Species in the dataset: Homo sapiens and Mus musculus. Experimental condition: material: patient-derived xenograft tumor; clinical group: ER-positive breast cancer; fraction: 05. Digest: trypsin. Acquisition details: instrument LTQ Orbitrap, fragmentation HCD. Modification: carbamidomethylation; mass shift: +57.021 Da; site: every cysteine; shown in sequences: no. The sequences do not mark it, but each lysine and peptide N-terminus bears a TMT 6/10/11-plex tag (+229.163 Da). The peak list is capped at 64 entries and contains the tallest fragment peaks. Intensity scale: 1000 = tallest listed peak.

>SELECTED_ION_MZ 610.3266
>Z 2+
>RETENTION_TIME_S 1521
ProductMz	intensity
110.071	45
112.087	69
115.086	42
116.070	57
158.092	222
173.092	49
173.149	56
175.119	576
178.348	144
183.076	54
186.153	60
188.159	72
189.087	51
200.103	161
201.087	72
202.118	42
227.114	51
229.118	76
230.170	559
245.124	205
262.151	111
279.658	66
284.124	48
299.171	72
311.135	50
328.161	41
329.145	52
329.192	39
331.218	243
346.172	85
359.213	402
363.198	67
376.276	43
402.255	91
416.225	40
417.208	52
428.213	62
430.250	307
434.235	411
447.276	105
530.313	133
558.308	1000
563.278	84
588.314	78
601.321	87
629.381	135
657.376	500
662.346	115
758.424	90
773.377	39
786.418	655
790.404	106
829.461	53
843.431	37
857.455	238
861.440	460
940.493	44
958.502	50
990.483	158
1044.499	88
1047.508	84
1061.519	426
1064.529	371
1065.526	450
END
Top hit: EAQVEATSR
Estimated probability: 0.99
Other contenders: -
Mods: only the fixed ones
Formula: C47[13C]4H87N14[15N]O19
Calculated monoisotopic mass: 1218.6407 Da
Precursor error: -1.7 ppm
Intensity explained: 75%
Protein match: DNA topoisomerase 3-beta-1 (TOP3B, O95985)
Protein positions: 282-290
Neutral mass: 1218.639 Da
Identified fragments:
Imm-R-NH3 112.087
y1-NH3 158.092
int. AT 173.092
y1 175.119
int. EA-H2O 183.076
int. TS 189.087
int. AQ 200.103
int. EA 201.087
int. VE 229.118
cleaved tag 230.170
y2-NH3 245.124
y2 262.151
int. AQV 299.171
a1 331.218
y3-NH3 346.172
b1 359.213
y3 363.198
a2 402.255
y4-H2O 416.225
y4-NH3 417.208
int. AQVE 428.213
b2 430.250
y4 434.235
a3 530.313
b3 558.308
y5 563.278
precursor-H2O²⁺ 601.321
a4 629.381
b4 657.376
y6 662.346
a5 758.424
y7-NH3 773.377
b5 786.418
y7 790.404
a6 829.461
y8-H2O 843.431
b6 857.455
y8 861.440
b7-H2O 940.493
b7 958.502